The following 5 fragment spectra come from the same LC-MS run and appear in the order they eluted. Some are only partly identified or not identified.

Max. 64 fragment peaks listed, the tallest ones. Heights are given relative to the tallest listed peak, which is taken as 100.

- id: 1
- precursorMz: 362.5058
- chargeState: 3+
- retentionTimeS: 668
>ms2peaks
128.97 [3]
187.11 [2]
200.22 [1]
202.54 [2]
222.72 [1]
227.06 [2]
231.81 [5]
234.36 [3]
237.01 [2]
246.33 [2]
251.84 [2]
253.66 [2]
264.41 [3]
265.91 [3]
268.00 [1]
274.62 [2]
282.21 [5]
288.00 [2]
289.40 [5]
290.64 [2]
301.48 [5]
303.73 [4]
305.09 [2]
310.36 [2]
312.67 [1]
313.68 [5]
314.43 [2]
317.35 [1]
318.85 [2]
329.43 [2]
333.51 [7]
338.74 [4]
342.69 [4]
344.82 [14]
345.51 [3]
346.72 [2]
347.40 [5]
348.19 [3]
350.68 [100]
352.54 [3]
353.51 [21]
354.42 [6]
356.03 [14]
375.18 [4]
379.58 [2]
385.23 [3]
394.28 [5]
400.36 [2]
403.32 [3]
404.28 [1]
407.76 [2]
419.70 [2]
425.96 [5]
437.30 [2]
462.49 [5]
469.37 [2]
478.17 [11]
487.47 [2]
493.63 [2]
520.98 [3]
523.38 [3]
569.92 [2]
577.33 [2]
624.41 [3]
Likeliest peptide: QHAADTSEAR
Certainty: low
Next best: none found
Interpreted peaks: y2+ = 246.33, y5++ = 282.21, b7++ = 356.03, y4+ = 462.49, b5+ = 523.38, b6+ = 624.41

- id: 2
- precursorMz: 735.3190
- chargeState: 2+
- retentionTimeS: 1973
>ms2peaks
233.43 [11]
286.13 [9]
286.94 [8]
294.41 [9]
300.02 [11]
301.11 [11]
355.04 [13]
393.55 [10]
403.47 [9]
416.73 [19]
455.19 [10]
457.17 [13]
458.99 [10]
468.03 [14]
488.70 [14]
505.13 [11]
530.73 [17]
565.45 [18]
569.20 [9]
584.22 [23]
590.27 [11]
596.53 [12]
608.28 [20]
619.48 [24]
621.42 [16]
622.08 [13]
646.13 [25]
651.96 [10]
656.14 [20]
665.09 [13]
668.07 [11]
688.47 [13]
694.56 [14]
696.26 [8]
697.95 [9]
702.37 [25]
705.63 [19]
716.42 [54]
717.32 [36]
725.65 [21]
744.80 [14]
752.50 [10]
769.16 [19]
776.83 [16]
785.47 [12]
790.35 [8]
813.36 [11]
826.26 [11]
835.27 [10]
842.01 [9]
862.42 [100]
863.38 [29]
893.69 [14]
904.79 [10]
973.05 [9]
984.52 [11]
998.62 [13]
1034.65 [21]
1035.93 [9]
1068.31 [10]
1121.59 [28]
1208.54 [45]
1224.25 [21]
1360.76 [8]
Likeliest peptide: C[+71.0371]SSSGDPAEYNLR
Certainty: fairly high
Next best: none found
Interpreted peaks: y4+ = 565.45, b6-H2O+ = 590.27, b6+ = 608.28, y5+ = 694.56, y7+ = 862.42, y7+ isotope = 863.38, y9+ = 1034.65, b10+ = 1068.31, y10+ = 1121.59, y11+ = 1208.54

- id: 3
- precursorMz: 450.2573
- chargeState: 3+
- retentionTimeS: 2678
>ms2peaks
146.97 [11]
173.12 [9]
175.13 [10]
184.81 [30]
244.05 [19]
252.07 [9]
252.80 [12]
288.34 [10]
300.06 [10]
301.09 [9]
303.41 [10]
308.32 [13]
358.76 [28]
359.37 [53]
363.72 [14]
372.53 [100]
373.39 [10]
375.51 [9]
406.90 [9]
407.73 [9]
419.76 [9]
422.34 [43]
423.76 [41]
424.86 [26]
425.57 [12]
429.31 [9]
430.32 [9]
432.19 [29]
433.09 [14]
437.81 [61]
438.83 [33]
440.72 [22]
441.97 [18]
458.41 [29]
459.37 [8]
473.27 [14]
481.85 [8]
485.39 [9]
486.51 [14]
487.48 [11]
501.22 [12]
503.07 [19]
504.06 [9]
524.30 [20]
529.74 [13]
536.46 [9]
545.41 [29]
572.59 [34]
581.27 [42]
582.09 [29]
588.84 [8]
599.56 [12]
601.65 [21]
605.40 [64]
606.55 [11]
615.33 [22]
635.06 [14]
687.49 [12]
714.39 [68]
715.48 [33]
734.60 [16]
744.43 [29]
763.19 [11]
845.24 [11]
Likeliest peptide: HPNGNITELLLK
Certainty: low
Next best: none found
Interpreted peaks: y1+ = 146.97, b3++ = 175.13, b6-H2O++ or y5++ = 308.32, y6++ or b7-H2O++ = 358.76, b8++ = 432.19, y4+ = 486.51, b10++ = 545.41, y5+ = 615.33

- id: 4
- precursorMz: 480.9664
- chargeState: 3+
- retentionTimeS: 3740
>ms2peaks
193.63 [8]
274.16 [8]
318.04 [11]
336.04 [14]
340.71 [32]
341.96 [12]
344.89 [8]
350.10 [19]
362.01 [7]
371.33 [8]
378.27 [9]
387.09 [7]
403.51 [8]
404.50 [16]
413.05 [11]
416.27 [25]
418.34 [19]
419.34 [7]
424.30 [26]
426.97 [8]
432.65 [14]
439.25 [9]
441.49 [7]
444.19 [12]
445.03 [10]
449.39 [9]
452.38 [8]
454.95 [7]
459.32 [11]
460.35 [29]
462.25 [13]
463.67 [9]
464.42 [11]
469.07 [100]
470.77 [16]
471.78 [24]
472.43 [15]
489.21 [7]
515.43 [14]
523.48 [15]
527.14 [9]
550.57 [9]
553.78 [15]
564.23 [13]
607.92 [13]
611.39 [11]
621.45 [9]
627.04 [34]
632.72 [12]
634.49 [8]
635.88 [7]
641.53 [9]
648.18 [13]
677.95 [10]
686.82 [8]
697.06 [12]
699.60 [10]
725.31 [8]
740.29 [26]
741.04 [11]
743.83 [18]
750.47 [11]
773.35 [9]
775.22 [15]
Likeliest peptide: no confident match

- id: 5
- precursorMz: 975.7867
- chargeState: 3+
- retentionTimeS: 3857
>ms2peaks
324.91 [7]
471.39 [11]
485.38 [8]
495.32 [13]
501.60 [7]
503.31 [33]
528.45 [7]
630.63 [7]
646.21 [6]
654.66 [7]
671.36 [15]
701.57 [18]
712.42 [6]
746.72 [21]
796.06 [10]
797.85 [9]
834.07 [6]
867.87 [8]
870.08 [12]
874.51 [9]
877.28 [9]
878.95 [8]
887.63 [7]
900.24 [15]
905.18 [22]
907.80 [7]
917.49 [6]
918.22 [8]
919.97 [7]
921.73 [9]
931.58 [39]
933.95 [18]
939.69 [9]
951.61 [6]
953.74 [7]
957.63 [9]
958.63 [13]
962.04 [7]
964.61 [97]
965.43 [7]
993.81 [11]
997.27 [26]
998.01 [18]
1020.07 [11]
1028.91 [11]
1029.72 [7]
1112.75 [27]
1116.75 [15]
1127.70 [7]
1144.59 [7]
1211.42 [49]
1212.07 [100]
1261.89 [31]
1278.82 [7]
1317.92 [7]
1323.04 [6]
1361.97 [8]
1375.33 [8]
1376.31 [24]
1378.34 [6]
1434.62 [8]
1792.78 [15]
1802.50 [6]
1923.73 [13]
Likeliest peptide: M(ox)GQAVPAPTGAPPGGQ(deam)PDYSAAWAEYYR
Certainty: fairly high
Next best: none found
Molecular formula: C131H185N33O42S; Cleavages seen: 14 of 27
Interpreted peaks: b5-H2O+ = 485.38, y3+ = 501.60, b5+ = 503.31, y4+ = 630.63, b7+ = 671.36, y5+ = 701.57, y12++ = 746.72, y15++ = 867.87, y6+ = 887.63, y7+ = 958.63, y17++ = 964.61, b22++ or y19-H2O++ = 1020.07, y19++ = 1028.91, y9+ = 1116.75, y23++ = 1212.07, y24++ = 1261.89, b27++ = 1376.31, b16+ = 1434.62

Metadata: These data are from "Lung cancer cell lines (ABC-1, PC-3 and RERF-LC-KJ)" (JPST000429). Species of origin: Homo sapiens. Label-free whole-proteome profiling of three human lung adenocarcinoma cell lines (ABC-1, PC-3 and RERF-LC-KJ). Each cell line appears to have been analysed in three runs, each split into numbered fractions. Proteins were digested with trypsin. These are CID spectra acquired on LTQ Orbitrap. MS2 resolution: low (0.5 m/z tolerance).